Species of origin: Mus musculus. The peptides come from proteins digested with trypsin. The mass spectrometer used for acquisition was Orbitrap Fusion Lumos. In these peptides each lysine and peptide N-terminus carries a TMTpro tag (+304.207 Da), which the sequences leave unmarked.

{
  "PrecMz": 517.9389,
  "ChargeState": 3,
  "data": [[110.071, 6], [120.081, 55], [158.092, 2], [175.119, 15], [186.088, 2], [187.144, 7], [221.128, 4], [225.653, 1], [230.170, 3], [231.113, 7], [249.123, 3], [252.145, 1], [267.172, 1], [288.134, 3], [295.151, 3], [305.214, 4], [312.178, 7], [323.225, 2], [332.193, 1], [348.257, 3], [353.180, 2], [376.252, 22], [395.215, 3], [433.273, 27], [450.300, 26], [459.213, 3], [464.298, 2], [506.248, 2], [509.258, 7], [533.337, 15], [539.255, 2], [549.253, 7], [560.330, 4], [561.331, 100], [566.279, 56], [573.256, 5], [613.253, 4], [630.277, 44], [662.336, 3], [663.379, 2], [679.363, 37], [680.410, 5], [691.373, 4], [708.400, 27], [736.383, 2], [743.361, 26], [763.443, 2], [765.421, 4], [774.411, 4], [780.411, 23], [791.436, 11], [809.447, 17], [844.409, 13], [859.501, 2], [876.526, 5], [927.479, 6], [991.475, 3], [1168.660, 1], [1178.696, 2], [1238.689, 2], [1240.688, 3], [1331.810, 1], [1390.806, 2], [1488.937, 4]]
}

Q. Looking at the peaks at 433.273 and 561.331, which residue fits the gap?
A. It works out to 128.058, which fits glutamine (Q) (residue mass 128.059).

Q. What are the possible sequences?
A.
  AGQFTLGNM[Oxidation]HR - 99%

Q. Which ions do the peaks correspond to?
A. imm(H) at 110.071, imm(F) at 120.081, y1-NH3 at 158.092, y1 at 175.119, GQ internal at 186.088, FT-CO internal at 221.128, FT-H2O internal at 231.113, FT internal at 249.123, y2-NH3 at 295.151, intact tag at 305.214, y2 at 312.178, a1 at 348.257, b1 at 376.252, y3-CH4SO at 395.215, b2 at 433.273, y3 at 459.213, y4-CH4SO at 509.258, a3 at 533.337, b3 at 561.331, y5-CH4SO at 566.279, y4 at 573.256, y5-NH3 at 613.253, y5 at 630.277, y6-CH4SO at 679.363, b4-NH3 at 691.373, b4 at 708.400, y6 at 743.361, y7-CH4SO at 780.411, b5-H2O at 791.436, b5 at 809.447, y7 at 844.409, y8-CH4SO at 927.479, y8 at 991.475

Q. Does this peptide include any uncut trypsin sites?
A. No, none.

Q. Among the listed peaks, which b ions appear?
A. b1, b2, b3, b4 and b5.

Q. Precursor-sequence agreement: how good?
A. From the calculated m/z, 517.9389, an error of 0.0 ppm follows.